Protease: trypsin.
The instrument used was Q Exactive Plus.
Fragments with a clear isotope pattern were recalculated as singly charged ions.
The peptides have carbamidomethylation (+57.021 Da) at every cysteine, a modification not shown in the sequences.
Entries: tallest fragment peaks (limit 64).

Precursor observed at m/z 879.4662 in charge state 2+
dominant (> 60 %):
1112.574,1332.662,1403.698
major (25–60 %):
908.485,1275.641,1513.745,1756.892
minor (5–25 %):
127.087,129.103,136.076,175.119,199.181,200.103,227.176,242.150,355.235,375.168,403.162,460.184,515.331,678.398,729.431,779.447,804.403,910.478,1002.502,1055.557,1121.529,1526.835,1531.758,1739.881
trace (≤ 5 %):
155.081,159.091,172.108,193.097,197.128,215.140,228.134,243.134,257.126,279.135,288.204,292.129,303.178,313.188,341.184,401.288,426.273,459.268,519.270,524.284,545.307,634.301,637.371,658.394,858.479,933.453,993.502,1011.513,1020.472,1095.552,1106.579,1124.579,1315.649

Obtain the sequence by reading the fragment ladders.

The precursor appears at m/z 879.4662 with charge 2+; its neutral mass is 1756.918 Da.

y fragments, read from the C-terminus, starting with one water and one proton (19.018):
y1 175.119: +156.101 = R
y2 288.204: +113.085 = L/I
y3 401.288: +113.084 = L/I
y4 515.331: +114.043 = N
y5 678.398: +163.067 = Y
y6 779.447: +101.049 = T
y7 908.485: +129.038 = E
y8 1055.557: +147.072 = F
y9 1112.574: +57.017 = G
y10 1275.641: +163.067 = Y
y11 1332.662: +57.021 = G
y12 1403.698: +71.036 = A
y13 1531.758: +128.060 = Q
From the final y ion to the full peptide (MH+): 226.17 = possibly L/I + L/I

b series read N-terminus first; origin at a proton (1.007):
b2 227.176: +226.169 = possibly L/I + L/I
b3 355.235: +128.059 = Q
b4 426.273: +71.038 = A

Reading, N- to C-terminus: <gap 226.169>QAGYGFETYNLLR (unresolved stretches are given as masses). L is written for L/I.

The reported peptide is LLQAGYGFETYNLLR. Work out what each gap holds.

The gap of 226.169 is LL, calculated 226.168.
Peptide mass: 1756.915 Da (calculated).

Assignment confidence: very strong, 99%
Peak identities: 136.08 -> immonium Y | 172.11 -> internal-QA-28 | 175.12 -> y1 | 199.18 -> a2 | 200.10 -> internal-QA | 227.18 -> b2 | 228.13 -> internal-NL | 242.15 -> internal-LQ | 257.13 -> internal-QAG | 288.20 -> y2 | 292.13 -> internal-AGY | 313.19 -> internal-LQA | 355.24 -> b3 | 401.29 -> y3 | 426.27 -> b4 | 515.33 -> y4 | 519.27 -> y8-18^2 | 678.40 -> y5 | 779.45 -> y6 | 908.49 -> y7 | 1055.56 -> y8 | 1095.55 -> y9-17 | 1112.57 -> y9 | 1275.64 -> y10 | 1332.66 -> y11 | 1403.70 -> y12 | 1513.75 -> y13-18 | 1531.76 -> y13